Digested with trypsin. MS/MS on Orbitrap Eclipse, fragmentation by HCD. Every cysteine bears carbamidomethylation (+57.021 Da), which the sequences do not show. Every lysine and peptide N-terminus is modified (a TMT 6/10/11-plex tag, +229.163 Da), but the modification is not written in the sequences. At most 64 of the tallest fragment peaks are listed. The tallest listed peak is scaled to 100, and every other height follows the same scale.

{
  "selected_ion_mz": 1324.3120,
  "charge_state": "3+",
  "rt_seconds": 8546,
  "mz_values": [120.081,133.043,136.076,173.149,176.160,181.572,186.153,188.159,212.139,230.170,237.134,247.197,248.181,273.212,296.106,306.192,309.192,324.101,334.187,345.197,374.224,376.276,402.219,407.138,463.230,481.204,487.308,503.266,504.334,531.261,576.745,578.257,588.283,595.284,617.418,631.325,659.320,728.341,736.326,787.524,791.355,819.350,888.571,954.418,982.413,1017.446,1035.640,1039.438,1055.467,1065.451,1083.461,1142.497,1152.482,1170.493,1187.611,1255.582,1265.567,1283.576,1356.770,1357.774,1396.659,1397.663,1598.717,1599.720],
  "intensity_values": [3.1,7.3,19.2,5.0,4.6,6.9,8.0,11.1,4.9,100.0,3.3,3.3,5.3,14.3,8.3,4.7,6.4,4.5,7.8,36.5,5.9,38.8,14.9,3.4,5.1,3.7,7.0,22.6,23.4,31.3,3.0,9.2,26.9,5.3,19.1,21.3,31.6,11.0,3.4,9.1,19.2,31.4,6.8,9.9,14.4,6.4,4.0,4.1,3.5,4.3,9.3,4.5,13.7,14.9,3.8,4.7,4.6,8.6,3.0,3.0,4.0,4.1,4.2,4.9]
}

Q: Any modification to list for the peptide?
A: No, none.

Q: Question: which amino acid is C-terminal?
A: Lysine, K.

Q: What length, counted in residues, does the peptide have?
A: 31 residues.

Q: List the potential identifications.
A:
- DGEGACYTSLISDVCYPPREDSAYFTGILQK (99%)

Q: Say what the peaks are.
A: y1 = 376.28 | y2 = 504.33 | y3 = 617.42 | y5 = 787.52 | y6 = 888.57 | y7 = 1035.64 | y10 = 1356.77 | b1 = 345.20 | b2 = 402.22 | b3 = 531.26 | b4 = 588.28 | b5 = 659.32 | b6 = 819.35 | b7 = 982.41 | b8 = 1083.46 | b9 = 1170.49 | b10 = 1283.58 | b11 = 1396.66 | b13 = 1598.72 | y2-NH3 = 487.31 | b8-H2O = 1065.45 | b9-H2O = 1152.48 | b10-H2O = 1265.57 | a2 = 374.22 | a3 = 503.27 | a5 = 631.33 | a6 = 791.36 | a7 = 954.42 | a8 = 1055.47 | a9 = 1142.50 | a10 = 1255.58 | int CY-CO = 296.11 | int CY = 324.10 | int PPRED = 595.28 | F immonium = 120.08 | C(cam) immonium = 133.04 | Y immonium = 136.08 | whole tag = 230.17 | y10 13C = 1357.77 | b11 13C = 1397.66 | b13 13C = 1599.72

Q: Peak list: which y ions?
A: y1, y2, y3, y5, y6, y7 and y10.

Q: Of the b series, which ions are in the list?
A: b1, b2, b3, b4, b5, b6, b7, b8, b9, b10, b11 and b13.